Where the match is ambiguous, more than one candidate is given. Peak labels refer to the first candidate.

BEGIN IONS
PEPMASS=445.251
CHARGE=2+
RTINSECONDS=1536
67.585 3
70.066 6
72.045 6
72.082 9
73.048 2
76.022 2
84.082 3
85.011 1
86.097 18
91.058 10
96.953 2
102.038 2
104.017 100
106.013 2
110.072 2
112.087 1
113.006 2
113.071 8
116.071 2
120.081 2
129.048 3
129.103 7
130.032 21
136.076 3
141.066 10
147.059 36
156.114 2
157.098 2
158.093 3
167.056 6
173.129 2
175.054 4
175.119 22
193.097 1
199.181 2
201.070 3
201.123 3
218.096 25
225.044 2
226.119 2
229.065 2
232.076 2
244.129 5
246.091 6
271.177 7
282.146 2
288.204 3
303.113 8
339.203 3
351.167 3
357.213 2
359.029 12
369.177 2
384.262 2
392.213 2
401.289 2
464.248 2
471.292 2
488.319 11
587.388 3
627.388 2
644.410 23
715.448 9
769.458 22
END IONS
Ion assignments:
mz,ion
175.119,y1 +R
288.204,y2 +I
401.289,y3 +L
488.319,y4 +S
587.388,y5 +V
644.410,y6 +G
715.448,y7 +A
246.091,b2 +C[Propionamide]A
303.113,b3 +G
158.093,y1-NH3
271.177,y2-NH3
384.262,y3-NH3
471.292,y4-NH3
627.388,y6-NH3
147.059,a1
218.096,a2
226.119,int. GVS-H2O
244.129,int. GVS
357.213,int. GVSL
72.082,immonium V
86.097,immonium L/I
112.087,immonium R-NH3
Match: C[Propionamide]AGVSLIR
Assignment confidence: fairly high
Alternative assignments: nothing close
Formula: C37H68N12O11S
Theoretical neutral mass: 888.4851 Da
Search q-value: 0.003
Residues whose order the peaks leave open: none

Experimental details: Digestion of the proteins employed trypsin. Spectra were acquired by HCD fragmentation.